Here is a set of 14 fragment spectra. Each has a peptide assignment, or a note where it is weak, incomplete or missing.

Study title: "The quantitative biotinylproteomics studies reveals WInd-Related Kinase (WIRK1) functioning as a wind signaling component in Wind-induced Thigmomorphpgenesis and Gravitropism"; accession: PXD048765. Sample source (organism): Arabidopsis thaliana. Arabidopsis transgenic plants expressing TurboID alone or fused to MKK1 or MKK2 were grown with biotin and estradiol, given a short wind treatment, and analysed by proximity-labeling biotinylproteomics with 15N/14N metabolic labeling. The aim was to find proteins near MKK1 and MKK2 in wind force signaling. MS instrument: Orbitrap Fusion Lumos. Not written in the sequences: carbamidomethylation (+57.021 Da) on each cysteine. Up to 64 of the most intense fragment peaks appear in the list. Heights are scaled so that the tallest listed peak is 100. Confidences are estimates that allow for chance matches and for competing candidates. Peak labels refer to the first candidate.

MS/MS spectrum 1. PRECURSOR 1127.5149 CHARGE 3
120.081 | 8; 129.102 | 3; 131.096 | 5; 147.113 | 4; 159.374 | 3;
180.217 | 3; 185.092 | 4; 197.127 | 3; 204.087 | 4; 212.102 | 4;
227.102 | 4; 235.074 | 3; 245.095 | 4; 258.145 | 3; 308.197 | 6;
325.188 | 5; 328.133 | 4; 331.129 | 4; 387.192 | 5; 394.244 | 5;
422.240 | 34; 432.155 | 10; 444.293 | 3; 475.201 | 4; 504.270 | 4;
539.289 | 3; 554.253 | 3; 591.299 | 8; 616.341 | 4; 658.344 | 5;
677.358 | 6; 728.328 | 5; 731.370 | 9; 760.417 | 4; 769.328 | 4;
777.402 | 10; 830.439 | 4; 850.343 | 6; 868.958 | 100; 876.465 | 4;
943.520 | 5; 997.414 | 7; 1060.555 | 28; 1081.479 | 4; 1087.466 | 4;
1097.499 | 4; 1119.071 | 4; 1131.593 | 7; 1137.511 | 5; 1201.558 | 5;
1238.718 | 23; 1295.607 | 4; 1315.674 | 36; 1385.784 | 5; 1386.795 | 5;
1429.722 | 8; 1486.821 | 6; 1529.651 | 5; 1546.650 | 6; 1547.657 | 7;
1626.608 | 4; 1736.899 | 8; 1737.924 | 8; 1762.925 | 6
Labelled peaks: no ion series assigned
Peptide: none found

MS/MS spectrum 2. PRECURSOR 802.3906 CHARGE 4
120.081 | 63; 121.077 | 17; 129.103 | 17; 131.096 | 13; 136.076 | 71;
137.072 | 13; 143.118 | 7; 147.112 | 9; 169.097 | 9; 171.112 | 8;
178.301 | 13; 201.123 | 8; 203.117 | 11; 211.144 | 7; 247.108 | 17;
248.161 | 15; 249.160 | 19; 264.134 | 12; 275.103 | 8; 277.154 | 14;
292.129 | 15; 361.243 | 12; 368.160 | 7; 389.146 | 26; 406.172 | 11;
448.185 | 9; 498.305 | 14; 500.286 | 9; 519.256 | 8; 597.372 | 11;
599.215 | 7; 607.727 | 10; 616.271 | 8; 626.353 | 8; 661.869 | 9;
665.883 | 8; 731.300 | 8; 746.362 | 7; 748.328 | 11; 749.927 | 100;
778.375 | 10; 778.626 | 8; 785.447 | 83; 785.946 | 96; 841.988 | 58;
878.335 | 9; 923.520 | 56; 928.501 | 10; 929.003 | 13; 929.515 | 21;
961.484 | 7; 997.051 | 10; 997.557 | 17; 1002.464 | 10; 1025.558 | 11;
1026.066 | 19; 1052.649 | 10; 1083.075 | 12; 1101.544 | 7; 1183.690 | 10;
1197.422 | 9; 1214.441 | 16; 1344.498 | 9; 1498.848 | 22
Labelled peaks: 147.11 -> y1, 248.16 -> y2, 361.24 -> y3, 498.31 -> y4, 597.37 -> y5, 1052.65 -> y9, 1183.69 -> y10, 665.88 -> y11(2+), 1498.85 -> y13, 749.93 -> y13(2+), 500.29 -> y13(3+), 785.45 -> y14(2+), 841.99 -> y15(2+), 923.52 -> y16(2+), 997.05 -> y17(2+), 1025.56 -> y18(2+), 1083.08 -> y19(2+), 292.13 -> b2, 406.17 -> b3, 519.26 -> b4, 748.33 -> b6, 1214.44 -> b10, 129.10 -> y1-H2O, 275.10 -> b2-NH3, 389.15 -> b3-NH3, 616.27 -> b5-H2O, 731.30 -> b6-NH3, 878.34 -> b7-NH3, 1197.42 -> b10-NH3, 1344.50 -> b11-NH3, 264.13 -> a2, 169.10 -> int(AP), 249.16 -> int(YI-CO), 277.15 -> int(YI), 368.16 -> int(GFY), 120.08 -> imm F, 136.08 -> imm Y, 785.95 -> y14(2+) iso1, 997.56 -> y17(2+) iso1, 1026.07 -> y18(2+) iso1
Peptide: QYNLDNM[Oxidation]M[Oxidation]DGFYIAPAFMDKLVVHITK [high]

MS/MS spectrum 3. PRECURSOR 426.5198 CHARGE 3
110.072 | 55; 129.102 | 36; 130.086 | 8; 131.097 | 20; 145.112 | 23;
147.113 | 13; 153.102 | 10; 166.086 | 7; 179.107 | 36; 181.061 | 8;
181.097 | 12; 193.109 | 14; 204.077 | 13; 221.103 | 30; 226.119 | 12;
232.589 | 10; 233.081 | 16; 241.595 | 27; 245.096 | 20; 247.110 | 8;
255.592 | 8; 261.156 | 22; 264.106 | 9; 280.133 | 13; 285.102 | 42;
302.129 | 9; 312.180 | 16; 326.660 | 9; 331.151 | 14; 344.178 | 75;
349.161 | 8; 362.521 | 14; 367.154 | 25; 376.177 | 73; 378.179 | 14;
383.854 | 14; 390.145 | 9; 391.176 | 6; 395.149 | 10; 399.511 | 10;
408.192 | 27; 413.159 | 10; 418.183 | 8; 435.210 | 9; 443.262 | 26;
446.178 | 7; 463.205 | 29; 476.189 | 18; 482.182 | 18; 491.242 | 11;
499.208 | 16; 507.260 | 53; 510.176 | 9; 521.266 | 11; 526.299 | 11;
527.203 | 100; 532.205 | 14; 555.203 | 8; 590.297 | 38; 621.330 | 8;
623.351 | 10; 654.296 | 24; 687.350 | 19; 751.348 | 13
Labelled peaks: 147.11 -> y1, 261.16 -> y2, 408.19 -> y3, 507.26 -> y4, 654.30 -> y5, 751.35 -> y6, 376.18 -> y6(2+), 285.10 -> b2, 413.16 -> b3, 527.20 -> b4, 264.11 -> b4(2+), 129.10 -> y1-H2O, 130.09 -> y1-NH3, 443.26 -> y4-CH4SO, 590.30 -> y5-CH4SO, 687.35 -> y6-CH4SO, 344.18 -> y6-CH4SO(2+), 221.10 -> b2-CH4SO, 349.16 -> b3-CH4SO, 395.15 -> b3-H2O, 463.21 -> b4-CH4SO, 510.18 -> b4-NH3, 255.59 -> b4-NH3(2+), 499.21 -> a4, 390.15 -> int(M[Oxidation]QN), 110.07 -> imm H
Peptide: HM[Oxidation]QNPM[Oxidation]VM[Oxidation]NK [high]

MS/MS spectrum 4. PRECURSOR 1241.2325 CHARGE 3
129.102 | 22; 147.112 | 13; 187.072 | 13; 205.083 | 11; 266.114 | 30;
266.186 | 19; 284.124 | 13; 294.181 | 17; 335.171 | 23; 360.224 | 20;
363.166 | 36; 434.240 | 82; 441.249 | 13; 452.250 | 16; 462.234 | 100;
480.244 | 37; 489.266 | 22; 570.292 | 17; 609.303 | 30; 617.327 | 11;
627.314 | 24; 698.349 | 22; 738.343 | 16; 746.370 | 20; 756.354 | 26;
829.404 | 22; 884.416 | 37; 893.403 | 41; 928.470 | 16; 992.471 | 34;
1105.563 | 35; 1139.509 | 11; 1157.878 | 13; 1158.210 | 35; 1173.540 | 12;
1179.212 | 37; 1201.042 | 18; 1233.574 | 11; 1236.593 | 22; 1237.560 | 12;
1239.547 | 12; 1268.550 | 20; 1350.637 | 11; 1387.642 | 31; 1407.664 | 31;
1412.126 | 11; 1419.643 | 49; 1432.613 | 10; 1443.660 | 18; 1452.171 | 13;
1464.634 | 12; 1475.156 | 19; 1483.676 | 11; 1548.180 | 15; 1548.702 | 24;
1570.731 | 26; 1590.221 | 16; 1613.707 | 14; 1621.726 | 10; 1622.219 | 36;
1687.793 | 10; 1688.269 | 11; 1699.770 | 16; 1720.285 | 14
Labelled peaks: 147.11 -> y1, 360.22 -> y3, 489.27 -> y4, 617.33 -> y5, 746.37 -> y6, 893.40 -> y7, 992.47 -> y8, 1105.56 -> y9, 1236.59 -> y10, 1350.64 -> y11, 1407.66 -> y12, 1570.73 -> y13, 1699.77 -> y14, 1419.64 -> y23(2+), 1483.68 -> y24(2+), 1548.18 -> y25(2+), 1621.73 -> y26(2+), 1179.21 -> y29(3+), 187.07 -> b2, 284.12 -> b3, 480.24 -> b5, 627.31 -> b6, 756.35 -> b7, 884.42 -> b8, 129.10 -> y1-H2O, 829.40 -> y7-CH4SO, 928.47 -> y8-CH4SO, 1173.54 -> y19-H2O(2+), 1387.64 -> y23-CH4SO(2+), 1475.16 -> y24-NH3(2+), 266.11 -> b3-H2O, 363.17 -> b4-H2O, 462.23 -> b5-H2O, 609.30 -> b6-H2O, 738.34 -> b7-H2O, 1239.55 -> b11-H2O, 452.25 -> a5, 294.18 -> int(PPV), 441.25 -> int(PPVF), 570.29 -> int(PPVFE), 698.35 -> int(PPVFEQ), 1548.70 -> y25(2+) iso1, 1622.22 -> y26(2+) iso1
Peptide: EGPPVFEQPEM[Oxidation]TYEKLMEYGNMLVM[Oxidation]EQENVK [medium] or EGPPVFEQPEMTYEKLM[Oxidation]EYGNMLVM[Oxidation]EQENVK [very low]
Positional isomers that this scan does not fully resolve.

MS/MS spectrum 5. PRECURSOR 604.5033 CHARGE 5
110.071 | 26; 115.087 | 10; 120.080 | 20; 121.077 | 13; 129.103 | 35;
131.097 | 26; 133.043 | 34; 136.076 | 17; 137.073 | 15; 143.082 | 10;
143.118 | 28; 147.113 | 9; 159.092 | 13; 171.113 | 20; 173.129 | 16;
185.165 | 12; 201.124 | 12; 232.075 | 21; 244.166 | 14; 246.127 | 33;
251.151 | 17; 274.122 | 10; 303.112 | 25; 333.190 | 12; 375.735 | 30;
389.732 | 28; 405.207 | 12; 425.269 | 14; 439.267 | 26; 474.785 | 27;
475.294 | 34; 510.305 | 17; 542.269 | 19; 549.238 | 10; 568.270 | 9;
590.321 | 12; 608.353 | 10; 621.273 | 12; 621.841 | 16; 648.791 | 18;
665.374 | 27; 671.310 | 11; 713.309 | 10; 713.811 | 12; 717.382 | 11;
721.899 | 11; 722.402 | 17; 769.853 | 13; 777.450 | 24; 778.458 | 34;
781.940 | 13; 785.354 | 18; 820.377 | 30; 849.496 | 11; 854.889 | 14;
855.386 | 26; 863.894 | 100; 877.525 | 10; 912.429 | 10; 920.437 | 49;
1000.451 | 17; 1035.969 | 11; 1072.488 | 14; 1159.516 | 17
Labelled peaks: 147.11 -> y1, 542.27 -> y5, 671.31 -> y6, 785.35 -> y7, 1072.49 -> y9, 1159.52 -> y10, 648.79 -> y11(2+), 713.31 -> y12(2+), 769.85 -> y13(2+), 820.38 -> y14(2+), 863.89 -> y15(2+), 920.44 -> y16(2+), 1000.45 -> y17(2+), 1035.97 -> y18(2+), 171.11 -> b2, 665.37 -> b7, 333.19 -> b7(2+), 778.46 -> b8, 389.73 -> b8(2+), 877.53 -> b9, 439.27 -> b9(2+), 474.79 -> b10(2+), 510.31 -> b11(2+), 590.32 -> b12(2+), 129.10 -> y1-H2O, 854.89 -> y15-H2O(2+), 855.39 -> y15-NH3(2+), 143.12 -> a2, 115.09 -> int(AA-CO), 143.08 -> int(AA), 173.13 -> int(IS-CO), 201.12 -> int(IS), 232.08 -> int(AC), 246.13 -> int(CI-CO), 274.12 -> int(CI), 303.11 -> int(AAC), 110.07 -> imm H, 133.04 -> imm C(cam), 159.09 -> imm W, 713.81 -> y12(2+) iso1
Peptide: AVKHSAALVAACISTIEHSTWNESNHGK [high]

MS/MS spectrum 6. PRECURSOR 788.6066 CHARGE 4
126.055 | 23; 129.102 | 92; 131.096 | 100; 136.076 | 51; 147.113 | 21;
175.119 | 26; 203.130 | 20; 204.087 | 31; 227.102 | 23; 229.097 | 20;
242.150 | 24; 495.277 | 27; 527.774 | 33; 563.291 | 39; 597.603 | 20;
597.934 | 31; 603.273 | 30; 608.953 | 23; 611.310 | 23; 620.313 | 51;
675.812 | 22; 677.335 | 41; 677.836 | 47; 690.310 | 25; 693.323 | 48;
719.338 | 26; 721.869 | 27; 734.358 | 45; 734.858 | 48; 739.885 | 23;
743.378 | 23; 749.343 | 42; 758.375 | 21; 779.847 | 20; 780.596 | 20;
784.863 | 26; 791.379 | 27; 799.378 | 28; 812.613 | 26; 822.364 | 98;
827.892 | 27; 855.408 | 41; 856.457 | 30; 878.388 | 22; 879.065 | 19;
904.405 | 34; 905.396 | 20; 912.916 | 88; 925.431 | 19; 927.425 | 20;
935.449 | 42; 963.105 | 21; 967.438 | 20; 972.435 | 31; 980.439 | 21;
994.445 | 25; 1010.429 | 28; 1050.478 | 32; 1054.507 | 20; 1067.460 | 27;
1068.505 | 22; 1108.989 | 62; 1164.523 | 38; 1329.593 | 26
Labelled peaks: 175.12 -> y1, 693.32 -> y5, 822.36 -> y6, 935.45 -> y7, 1050.48 -> y8, 1164.52 -> y9, 527.77 -> b10(2+), 563.29 -> b11(2+), 620.31 -> b12(2+), 677.34 -> b13(2+), 734.36 -> b14(2+), 791.38 -> b15(2+), 855.41 -> b16(2+), 912.92 -> b17(2+), 608.95 -> b17(3+), 994.45 -> b18(2+), 1108.99 -> b20(2+), 758.38 -> y6-CH4SO, 611.31 -> b12-H2O(2+), 904.41 -> b17-NH3(2+), 229.10 -> int(NN), 136.08 -> imm Y, 677.84 -> b13(2+) iso1, 734.86 -> b14(2+) iso1
Peptide: SRQDRPAGSVANNNNQDYNDIEEEM[Oxidation]IR [high]

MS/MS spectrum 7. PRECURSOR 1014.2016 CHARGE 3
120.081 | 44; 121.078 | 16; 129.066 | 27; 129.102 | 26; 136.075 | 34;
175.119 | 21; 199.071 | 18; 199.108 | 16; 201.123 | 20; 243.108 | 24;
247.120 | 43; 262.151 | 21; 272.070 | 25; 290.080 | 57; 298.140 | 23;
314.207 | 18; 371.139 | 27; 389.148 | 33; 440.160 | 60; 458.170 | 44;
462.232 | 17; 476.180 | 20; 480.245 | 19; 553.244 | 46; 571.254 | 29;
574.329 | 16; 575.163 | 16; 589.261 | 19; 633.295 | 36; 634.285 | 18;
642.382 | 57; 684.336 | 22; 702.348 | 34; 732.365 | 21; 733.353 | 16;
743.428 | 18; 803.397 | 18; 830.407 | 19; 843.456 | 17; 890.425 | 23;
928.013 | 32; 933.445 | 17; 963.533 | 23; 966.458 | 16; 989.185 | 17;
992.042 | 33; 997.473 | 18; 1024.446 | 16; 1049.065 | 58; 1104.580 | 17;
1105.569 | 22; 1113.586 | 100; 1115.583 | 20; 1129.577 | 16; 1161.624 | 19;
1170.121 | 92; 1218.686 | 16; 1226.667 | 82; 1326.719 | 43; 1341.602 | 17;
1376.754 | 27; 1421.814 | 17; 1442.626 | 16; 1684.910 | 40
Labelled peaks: no ion series assigned
Peptide: unknown

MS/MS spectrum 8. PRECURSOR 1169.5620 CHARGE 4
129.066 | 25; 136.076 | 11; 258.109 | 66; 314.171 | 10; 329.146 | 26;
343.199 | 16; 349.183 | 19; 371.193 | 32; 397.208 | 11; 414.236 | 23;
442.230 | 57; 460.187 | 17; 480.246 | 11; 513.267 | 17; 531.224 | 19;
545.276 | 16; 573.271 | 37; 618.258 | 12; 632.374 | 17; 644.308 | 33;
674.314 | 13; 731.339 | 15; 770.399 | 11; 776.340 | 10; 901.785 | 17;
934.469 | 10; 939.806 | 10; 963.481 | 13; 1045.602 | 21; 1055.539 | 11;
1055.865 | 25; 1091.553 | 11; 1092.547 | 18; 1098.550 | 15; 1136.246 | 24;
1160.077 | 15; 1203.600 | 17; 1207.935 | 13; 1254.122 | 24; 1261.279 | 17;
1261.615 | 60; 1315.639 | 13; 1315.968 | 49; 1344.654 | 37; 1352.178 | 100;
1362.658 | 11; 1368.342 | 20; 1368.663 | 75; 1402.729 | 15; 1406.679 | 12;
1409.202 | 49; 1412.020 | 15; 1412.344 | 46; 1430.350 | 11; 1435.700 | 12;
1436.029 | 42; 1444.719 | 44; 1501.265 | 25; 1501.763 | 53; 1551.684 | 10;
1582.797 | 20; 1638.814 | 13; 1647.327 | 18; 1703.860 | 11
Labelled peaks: 349.18 -> y3, 632.37 -> y6, 1045.60 -> y10, 1402.73 -> y13, 770.40 -> y14(2+), 934.47 -> y17(2+), 1091.55 -> y20(2+), 1160.08 -> y21(2+), 1203.60 -> y22(2+), 1254.12 -> y23(2+), 1352.18 -> y25(2+), 901.79 -> y25(3+), 1409.20 -> y26(2+), 939.81 -> y26(3+), 1444.72 -> y27(2+), 963.48 -> y27(3+), 1501.27 -> y28(2+), 1582.80 -> y29(2+), 1055.54 -> y29(3+), 1207.94 -> y33(3+), 1261.28 -> y34(3+), 1315.64 -> y35(3+), 1344.65 -> y36(3+), 129.07 -> b2, 258.11 -> b3, 371.19 -> b4, 442.23 -> b5, 573.27 -> b6, 644.31 -> b7, 731.34 -> b8, 343.20 -> a4, 414.24 -> a5, 545.28 -> a6, 314.17 -> int(AEI), 329.15 -> int(AEQ), 136.08 -> imm Y, 1055.87 -> y29(3+) iso1, 1261.62 -> y34(3+) iso1, 1315.97 -> y35(3+) iso1, 1501.76 -> y28(2+) iso1
Peptide: GAEIAMASYCSELQYLANPVTSHVQSAEQHNQDVNSLGLISSR [high]

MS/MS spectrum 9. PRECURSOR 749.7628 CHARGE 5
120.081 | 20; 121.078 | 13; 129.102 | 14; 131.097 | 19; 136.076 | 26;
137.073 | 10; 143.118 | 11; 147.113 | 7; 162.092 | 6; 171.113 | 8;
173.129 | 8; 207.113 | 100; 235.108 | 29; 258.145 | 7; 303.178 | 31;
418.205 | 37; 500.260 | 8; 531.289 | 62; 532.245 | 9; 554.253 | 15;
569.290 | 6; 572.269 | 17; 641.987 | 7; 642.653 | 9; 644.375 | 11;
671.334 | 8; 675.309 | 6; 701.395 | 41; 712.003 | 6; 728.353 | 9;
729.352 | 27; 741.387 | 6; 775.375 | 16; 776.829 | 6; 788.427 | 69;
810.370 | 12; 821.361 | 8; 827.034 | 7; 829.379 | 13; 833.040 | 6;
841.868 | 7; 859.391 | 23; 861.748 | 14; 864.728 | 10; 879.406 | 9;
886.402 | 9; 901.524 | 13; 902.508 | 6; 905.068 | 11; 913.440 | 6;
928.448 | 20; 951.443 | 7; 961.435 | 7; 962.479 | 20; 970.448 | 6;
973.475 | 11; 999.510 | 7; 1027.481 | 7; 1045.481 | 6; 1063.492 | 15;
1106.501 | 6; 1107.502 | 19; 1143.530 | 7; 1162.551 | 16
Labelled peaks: no ion series assigned
Peptide: none found

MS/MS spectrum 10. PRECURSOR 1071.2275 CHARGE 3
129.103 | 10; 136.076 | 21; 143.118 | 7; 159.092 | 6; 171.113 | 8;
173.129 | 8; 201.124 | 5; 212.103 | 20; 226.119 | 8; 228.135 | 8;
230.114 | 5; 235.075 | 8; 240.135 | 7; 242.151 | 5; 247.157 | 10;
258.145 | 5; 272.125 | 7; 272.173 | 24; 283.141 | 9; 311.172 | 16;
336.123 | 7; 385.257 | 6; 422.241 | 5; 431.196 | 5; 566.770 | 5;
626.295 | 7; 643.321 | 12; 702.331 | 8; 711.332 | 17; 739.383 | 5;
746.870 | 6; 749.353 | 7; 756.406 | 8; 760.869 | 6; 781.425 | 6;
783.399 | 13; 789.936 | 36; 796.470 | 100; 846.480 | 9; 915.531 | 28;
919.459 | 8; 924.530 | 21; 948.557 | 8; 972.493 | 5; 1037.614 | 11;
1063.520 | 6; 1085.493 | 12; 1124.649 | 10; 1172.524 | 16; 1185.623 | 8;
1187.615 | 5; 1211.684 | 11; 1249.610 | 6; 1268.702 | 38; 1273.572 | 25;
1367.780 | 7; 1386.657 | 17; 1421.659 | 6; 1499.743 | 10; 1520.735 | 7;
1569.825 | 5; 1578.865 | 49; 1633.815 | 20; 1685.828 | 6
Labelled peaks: 272.17 -> y2, 385.26 -> y3, 796.47 -> y8, 924.53 -> y9, 1037.61 -> y10, 1124.65 -> y11, 1211.68 -> y12, 1268.70 -> y13, 1367.78 -> y14, 1578.87 -> y16, 789.94 -> y16(2+), 846.48 -> y17(2+), 235.08 -> b2, 336.12 -> b3, 749.35 -> b7, 919.46 -> b9, 1063.52 -> b11, 1249.61 -> b13, 1421.66 -> b15, 711.33 -> b15(2+), 1520.74 -> b16, 760.87 -> b16(2+), 1633.82 -> b17, 972.49 -> b20(2+), 781.43 -> y16-NH3(2+), 272.13 -> b3-CH4SO, 431.20 -> b4-H2O, 566.77 -> b12-H2O(2+), 1185.62 -> b13-CH4SO, 702.33 -> b15-H2O(2+), 1569.83 -> b17-CH4SO, 143.12 -> int(LG-CO), 171.11 -> int(LG), 173.13 -> int(SL-CO), 201.12 -> int(SL), 212.10 -> int(PN), 226.12 -> int(QP), 228.14 -> int(GLG), 240.14 -> int(LGS-H2O), 242.15 -> int(LQ), 258.15 -> int(LGS), 283.14 -> int(QPG), 311.17 -> int(PNV)
Peptide: SM[Oxidation]TLGKDGLGSSVGDVLPNVGSSLQPGGSLLPR [high]

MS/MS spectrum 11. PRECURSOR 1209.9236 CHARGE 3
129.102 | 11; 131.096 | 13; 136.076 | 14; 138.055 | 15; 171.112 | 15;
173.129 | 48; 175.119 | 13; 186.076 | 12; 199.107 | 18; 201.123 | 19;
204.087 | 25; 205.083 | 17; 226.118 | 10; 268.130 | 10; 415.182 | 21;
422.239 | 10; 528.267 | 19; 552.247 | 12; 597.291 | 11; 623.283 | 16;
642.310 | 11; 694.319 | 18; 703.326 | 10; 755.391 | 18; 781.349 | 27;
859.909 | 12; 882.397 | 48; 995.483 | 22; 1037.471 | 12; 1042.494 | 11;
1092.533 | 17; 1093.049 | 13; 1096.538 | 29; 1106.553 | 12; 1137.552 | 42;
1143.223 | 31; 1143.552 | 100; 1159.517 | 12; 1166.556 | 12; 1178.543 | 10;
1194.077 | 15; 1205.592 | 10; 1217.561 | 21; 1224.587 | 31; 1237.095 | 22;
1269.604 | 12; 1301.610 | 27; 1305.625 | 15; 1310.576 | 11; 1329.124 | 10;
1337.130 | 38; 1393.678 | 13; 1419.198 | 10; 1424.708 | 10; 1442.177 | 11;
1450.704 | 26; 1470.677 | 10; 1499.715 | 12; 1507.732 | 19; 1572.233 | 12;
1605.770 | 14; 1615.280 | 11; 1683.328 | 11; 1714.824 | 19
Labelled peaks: 175.12 -> y1, 552.25 -> y4, 623.28 -> y5, 694.32 -> y6, 781.35 -> y7, 882.40 -> y8, 995.48 -> y9, 1096.54 -> y10, 1224.59 -> y11, 1424.71 -> y13, 1092.53 -> y21(2+), 1237.10 -> y24(2+), 1301.61 -> y25(2+), 1337.13 -> y26(2+), 1393.68 -> y27(2+), 1450.70 -> y28(2+), 1615.28 -> y31(2+), 1143.22 -> y33(3+), 201.12 -> b2, 1507.73 -> y14-H2O, 1269.60 -> y25-CH4SO(2+), 1442.18 -> y28-NH3(2+), 597.29 -> b6-H2O, 1194.08 -> b24-NH3(2+), 173.13 -> a2, 171.11 -> int(PT-CO), 199.11 -> int(PT), 415.18 -> int(PTSE), 528.27 -> int(PTSEL), 642.31 -> int(PTSELN), 1093.05 -> y21(2+) iso1, 1143.55 -> y33(3+) iso1
Peptide: SLPTSELNLAESSDAATKETGTSLQTLTSAATM[Oxidation]ER [high]

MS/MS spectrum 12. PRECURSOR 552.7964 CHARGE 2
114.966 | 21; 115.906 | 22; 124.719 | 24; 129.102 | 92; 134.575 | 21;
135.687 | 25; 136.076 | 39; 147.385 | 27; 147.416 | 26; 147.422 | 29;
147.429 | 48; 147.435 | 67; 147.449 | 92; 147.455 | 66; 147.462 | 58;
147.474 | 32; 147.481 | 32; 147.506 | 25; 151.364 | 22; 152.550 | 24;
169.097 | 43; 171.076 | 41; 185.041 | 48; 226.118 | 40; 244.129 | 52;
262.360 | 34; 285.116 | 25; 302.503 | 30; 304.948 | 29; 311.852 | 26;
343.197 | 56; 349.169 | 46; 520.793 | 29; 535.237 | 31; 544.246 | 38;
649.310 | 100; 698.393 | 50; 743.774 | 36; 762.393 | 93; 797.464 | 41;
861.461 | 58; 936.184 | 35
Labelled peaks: no ion series assigned
Peptide: unknown

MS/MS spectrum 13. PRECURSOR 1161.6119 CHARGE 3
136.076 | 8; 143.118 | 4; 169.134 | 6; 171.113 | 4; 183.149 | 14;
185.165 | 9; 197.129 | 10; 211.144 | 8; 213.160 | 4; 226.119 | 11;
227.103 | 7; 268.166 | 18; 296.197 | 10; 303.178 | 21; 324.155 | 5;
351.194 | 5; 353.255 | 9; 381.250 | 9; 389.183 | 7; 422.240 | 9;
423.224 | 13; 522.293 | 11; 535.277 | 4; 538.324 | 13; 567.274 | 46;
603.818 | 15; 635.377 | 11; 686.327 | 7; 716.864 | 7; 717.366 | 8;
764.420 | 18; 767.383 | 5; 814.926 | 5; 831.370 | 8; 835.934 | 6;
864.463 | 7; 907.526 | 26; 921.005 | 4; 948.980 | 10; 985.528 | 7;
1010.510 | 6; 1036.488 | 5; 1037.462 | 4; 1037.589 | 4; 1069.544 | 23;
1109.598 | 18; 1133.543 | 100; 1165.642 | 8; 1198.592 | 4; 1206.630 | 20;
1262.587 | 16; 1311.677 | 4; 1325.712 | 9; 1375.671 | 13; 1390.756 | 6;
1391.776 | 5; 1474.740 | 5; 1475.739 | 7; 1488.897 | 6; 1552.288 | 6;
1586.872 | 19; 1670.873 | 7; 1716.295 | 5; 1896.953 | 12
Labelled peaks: no ion series assigned
Peptide: unidentified

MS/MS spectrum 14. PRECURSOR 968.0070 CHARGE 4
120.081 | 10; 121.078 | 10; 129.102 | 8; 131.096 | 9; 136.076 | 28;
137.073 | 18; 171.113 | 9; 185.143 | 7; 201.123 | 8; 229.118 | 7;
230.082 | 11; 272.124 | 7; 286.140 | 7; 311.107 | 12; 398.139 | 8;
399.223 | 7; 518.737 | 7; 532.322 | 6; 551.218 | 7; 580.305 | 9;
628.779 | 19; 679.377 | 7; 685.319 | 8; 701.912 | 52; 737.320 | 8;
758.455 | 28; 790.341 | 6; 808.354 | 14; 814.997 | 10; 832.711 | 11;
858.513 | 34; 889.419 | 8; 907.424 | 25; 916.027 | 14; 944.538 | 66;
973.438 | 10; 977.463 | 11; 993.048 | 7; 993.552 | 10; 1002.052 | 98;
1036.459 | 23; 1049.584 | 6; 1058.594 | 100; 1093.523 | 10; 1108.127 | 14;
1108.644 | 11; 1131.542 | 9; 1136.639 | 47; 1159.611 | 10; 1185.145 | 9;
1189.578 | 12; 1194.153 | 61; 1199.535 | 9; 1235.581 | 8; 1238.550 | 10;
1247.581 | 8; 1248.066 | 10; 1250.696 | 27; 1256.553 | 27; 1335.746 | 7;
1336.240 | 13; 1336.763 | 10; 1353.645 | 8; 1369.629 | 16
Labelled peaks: 532.32 -> y9(2+), 701.91 -> y12(2+), 758.46 -> y13(2+), 815.00 -> y14(2+), 858.51 -> y15(2+), 916.03 -> y16(2+), 944.54 -> y17(2+), 1002.05 -> y18(2+), 1058.59 -> y19(2+), 1108.13 -> y20(2+), 1136.64 -> y21(2+), 1194.15 -> y22(2+), 1250.70 -> y23(2+), 1335.75 -> y25(2+), 311.11 -> b2, 398.14 -> b3, 737.32 -> b6, 808.35 -> b7, 907.42 -> b8, 1036.46 -> b9, 1199.54 -> b10, 1256.55 -> b11, 1369.63 -> b12, 993.05 -> y18-H2O(2+), 1049.58 -> y19-H2O(2+), 1185.15 -> y22-H2O(2+), 790.34 -> b7-H2O, 889.42 -> b8-H2O, 1238.55 -> b11-H2O, 171.11 -> int(AV), 201.12 -> int(SI), 229.12 -> int(VE), 272.12 -> int(DGV), 286.14 -> int(IDG), 399.22 -> int(GLID), 136.08 -> imm Y, 993.55 -> y18-H2O(2+) iso1, 1108.64 -> y20(2+) iso1, 1336.24 -> y25(2+) iso1, 1336.76 -> y25(2+) iso2
Peptide: YM[Oxidation]SPIEAVEYGLIDGVIDGDSIIPLEPVPDRVKPR [high]